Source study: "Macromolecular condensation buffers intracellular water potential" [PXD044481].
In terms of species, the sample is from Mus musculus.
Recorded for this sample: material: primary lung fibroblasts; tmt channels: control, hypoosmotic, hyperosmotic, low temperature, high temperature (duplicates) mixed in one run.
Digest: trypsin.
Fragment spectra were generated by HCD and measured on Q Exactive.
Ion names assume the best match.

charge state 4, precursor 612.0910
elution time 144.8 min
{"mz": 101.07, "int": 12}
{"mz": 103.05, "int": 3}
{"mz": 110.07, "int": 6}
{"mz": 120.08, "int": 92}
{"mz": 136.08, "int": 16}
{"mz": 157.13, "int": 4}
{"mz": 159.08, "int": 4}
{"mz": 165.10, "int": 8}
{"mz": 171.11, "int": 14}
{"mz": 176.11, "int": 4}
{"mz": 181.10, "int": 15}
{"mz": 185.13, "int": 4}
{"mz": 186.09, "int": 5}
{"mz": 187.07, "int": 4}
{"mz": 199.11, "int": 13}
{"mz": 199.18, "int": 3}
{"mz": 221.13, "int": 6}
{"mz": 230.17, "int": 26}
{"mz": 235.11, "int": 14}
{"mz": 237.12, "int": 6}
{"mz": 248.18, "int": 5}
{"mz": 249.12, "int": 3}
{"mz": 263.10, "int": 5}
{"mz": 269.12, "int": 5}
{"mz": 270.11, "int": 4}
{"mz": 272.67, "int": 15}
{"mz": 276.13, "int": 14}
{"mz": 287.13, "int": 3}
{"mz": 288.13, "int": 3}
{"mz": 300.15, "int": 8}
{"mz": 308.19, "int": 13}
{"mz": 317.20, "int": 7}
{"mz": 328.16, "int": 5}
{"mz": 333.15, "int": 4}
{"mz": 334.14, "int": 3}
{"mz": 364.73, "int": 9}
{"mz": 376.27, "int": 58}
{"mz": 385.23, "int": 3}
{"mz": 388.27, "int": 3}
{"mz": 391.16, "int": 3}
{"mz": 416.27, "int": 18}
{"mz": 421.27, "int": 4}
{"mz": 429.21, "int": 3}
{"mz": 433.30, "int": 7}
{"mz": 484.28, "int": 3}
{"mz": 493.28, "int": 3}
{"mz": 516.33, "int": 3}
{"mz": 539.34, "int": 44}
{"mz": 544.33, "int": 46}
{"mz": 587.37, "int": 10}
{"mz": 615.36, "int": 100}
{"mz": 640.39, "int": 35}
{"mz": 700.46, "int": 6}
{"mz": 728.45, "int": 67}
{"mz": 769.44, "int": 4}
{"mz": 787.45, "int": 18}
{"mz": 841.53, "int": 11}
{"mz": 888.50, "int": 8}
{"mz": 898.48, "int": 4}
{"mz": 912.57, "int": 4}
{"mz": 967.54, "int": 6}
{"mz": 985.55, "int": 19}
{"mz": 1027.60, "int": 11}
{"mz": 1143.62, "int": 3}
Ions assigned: 376.27: y1 +K[TMT6plex] | 539.34: y2 +Y | 640.39: y3 +T | 787.45: y4 +F | 888.50: y5 +T | 985.55: y6 +P | 493.28: y6^2 | 1143.62: y8 +GT | 317.20: b1 +[TMT6plex]-S | 416.27: b2 +V | 544.33: b3 +Q | 615.36: b4 +A | 728.45: b5 +L | 841.53: b6 +I | 912.57: b7 +A | 1027.60: b8 +D | 769.44: y4-H2O | 385.23: y4-H2O^2 | 967.54: y6-H2O | 484.28: y6-H2O^2 | 388.27: a2 | 516.33: a3 | 587.37: a4 | 700.46: a5 | 157.13: int AL-CO | 159.08: int GT | 171.11: int TP-CO | 181.10: int TP-H2O | 185.13: int AL | 186.09: int QG | 187.07: int AD | 199.11: int TP | 221.13: int TF-CO | 235.11: int DF-CO | 249.12: int TF | 263.10: int DF | 269.12: int QGT-H2O | 276.13: int FQ | 287.13: int QGT | 300.15: int IAD | 333.15: int FQG | 334.14: int ADF | 391.16: int DFQ | 101.07: imm. Q | 120.08: imm. F | 136.08: imm. Y | 230.17: tag ion
Matches:
  [TMT6plex]-SVQALIADFQGTPTFTYK[TMT6plex] (99%)
Modifications: a TMT 6/10/11-plex tag on the N-terminus and a TMT 6/10/11-plex tag on K18
Elemental formula: C108[13C]8H179N23[15N]2O32
Precursor mass error: -0.3 ppm
Matched intensity: 88%
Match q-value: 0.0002
Protein: Syntaxin-binding protein 2 (Stxbp2, Q64324)
Protein positions: 83-100
Organism: Mus musculus
Measured neutral mass: 2444.335 Da